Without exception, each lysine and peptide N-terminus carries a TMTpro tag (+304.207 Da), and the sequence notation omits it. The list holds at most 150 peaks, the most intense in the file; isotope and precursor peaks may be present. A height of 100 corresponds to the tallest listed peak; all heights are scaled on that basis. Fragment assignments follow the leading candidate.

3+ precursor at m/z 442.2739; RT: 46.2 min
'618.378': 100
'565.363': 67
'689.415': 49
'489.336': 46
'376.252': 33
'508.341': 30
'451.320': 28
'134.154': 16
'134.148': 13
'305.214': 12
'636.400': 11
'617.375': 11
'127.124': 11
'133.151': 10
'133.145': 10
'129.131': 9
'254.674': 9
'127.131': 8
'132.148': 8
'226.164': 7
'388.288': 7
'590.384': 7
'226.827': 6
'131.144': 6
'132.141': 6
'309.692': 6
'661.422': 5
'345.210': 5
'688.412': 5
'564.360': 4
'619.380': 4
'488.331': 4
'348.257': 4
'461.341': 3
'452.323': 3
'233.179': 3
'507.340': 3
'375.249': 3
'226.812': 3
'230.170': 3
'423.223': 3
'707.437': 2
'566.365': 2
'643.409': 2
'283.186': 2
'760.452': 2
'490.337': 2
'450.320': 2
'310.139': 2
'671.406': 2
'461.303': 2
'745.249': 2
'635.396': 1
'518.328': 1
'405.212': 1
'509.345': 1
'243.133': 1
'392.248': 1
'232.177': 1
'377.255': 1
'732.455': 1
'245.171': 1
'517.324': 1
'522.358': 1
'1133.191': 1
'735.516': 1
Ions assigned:
y1 451.320
y1 2+ 226.164
y2 508.341
y2 2+ 254.674
y3 565.363
y3 2+ 283.186
y4 636.400
y5 707.437
b1 376.252
b2 489.336
b3 618.378
b4 689.415
b5 760.452
b4-H2O 671.406
a1 348.257
a2 461.341
a3 590.384
a4 661.422
a5 732.455
internal IE 243.133
tag ion 305.214
tag reporter 127.124
tag reporter 127.131
tag reporter 129.131
tag reporter 131.144
tag reporter 132.141
tag reporter 132.148
tag reporter 133.145
tag reporter 133.151
tag reporter 134.148
tag reporter 134.154
b1 isotope 377.255
y1 isotope 452.323
b2 isotope 490.337
y2 isotope 509.345
y3 isotope 566.365
b3 isotope 619.380
Likeliest peptide: AIEAAGGK (confidence 80%) / ALEAAGGK (confidence 15%)
Leucine and isoleucine cannot be told apart here.
Neutral mass: 1323.800 Da

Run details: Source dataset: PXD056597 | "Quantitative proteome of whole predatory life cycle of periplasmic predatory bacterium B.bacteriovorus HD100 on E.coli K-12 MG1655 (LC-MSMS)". The sample was obtained from Bdellovibrio bacteriovorus HD100. Experimental condition: strain: HD100 and K-12 MG1655; material: cell pellet; genotype: wild type; medium: Ca/HEPES buffer. The peptides come from proteins digested with trypsin. The instrument was Orbitrap Fusion Lumos.